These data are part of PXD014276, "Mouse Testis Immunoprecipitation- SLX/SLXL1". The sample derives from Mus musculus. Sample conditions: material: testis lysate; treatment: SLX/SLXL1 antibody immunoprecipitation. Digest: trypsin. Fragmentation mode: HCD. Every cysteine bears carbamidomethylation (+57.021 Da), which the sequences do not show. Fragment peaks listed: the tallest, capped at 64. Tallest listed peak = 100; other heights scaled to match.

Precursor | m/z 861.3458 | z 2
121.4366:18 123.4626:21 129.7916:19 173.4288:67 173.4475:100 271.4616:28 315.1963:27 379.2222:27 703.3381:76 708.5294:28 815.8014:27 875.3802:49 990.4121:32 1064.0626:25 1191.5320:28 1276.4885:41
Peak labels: 703.3381: y7 | 875.3802: y9 +GD | 990.4121: y10 +D | 1276.4885: y13 +DGN
Putative peptide: GTGETDGNDGDGGGEEVR
Est. probability: 0.60
Neutral mass: 1720.677 Da